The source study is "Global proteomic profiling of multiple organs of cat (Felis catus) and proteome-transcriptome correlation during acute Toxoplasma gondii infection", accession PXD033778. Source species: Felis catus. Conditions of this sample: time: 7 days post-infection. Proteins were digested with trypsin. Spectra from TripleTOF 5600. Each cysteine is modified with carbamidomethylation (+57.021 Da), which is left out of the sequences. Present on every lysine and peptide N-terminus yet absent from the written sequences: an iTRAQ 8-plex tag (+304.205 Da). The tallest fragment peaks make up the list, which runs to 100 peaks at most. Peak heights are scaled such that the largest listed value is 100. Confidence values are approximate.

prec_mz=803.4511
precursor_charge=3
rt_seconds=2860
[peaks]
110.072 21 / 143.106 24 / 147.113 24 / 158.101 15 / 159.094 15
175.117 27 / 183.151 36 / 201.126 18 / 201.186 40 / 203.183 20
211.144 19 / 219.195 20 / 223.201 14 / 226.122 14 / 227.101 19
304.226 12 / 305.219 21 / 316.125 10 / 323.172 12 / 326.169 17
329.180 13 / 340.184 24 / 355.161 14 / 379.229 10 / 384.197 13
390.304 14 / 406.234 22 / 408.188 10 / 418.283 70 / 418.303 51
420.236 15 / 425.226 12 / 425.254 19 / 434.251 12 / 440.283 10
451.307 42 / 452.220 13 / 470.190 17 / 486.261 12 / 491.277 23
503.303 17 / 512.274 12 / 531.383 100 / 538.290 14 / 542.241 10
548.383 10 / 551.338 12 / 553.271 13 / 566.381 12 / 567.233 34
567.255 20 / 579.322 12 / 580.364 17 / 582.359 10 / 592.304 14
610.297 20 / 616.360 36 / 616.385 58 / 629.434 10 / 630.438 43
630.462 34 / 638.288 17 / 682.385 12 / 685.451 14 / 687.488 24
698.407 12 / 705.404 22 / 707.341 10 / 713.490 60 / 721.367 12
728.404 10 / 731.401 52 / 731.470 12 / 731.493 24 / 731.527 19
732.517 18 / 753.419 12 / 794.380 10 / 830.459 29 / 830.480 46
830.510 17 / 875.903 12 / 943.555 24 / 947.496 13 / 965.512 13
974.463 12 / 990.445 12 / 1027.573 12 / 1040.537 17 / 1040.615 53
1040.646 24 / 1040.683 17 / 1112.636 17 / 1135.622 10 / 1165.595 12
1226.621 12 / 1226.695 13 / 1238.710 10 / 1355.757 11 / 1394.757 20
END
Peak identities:
b2: 531.38
b4-18: 713.49
y5: 616.39
y9: 1040.62
y6: 731.40
b1: 418.30
y7: 830.48
b3: 630.44
y1: 175.12
b4: 731.49
y8: 943.56
int. PQED: 470.19
y4: 503.30
a1: 390.30
int. PQE: 355.16
y11: 1226.70
y4-17: 486.26
int. PPQ: 323.17
Putative IDs:
* ILVTPPQEDAPLVDITNIR (0.99)
Modifications: only the fixed ones | Molecular formula: C101[13C]7H182N27[15N]O33 | Error: -13.1 ppm | Matched intensity: 31% | Stretches of unproven order: P5-E8, D9-A10, T16-I18